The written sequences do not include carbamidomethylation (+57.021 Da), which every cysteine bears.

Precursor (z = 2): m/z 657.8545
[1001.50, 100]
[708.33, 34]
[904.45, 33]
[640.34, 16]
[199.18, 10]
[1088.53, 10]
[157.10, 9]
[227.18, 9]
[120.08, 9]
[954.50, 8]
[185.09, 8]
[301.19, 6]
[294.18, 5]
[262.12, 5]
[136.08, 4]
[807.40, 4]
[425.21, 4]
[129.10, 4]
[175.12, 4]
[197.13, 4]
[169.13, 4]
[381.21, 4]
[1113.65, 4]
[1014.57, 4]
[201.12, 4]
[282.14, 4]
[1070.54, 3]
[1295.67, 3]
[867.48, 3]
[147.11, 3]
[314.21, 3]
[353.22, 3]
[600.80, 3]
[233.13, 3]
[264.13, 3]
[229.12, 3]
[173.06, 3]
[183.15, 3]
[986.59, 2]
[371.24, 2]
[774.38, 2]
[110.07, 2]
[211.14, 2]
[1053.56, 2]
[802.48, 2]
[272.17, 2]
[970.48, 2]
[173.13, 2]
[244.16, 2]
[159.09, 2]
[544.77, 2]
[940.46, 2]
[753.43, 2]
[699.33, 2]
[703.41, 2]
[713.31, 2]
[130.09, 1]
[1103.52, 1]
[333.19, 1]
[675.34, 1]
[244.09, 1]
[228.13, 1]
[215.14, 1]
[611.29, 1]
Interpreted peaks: 175.12 y1 | 425.21 y3 | 708.33 y6 | 807.40 y7 | 904.45 y8 | 1001.50 y9 | 1088.53 y10 | 544.77 y10^2 | 227.18 b2 | 314.21 b3 | 1053.56 b10 | 199.18 a2 | 157.10 int. SP-CO | 169.13 int. PV-CO | 173.13 int. LS-CO | 185.09 int. SP | 197.13 int. PV | 201.12 int. LS | 264.13 int. SPP-H2O | 282.14 int. SPP | 294.18 int. PPV | 381.21 int. SPPV | 136.08 imm. Y
Possible peptides: {"LLSPPVPADYSR": "99%"}
Chemical formula: C60H95N15O18; Calculated mass: 1313.6980 Da; Precursor mass error: -2.7 ppm; Share of listed intensity explained: 68%; Bond coverage: 8 of 11; Organism: Arabidopsis thaliana; Neutral mass: 1313.694 Da; Order taken from the database: P7-D9

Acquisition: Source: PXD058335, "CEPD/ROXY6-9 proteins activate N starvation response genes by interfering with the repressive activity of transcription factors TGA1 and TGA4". The sample derives from Arabidopsis thaliana. Conditions of this sample: strain: Col-0; material: root; treatment: biotin 150 µM, 1 h; extract: streptavidin pull-down of biotinylated proteins. Proteins were subjected to digestion with trypsin. Instrument for these spectra: Q Exactive HF. Fragment m/z values are singly charged equivalents where a charge could be assigned, and as recorded otherwise.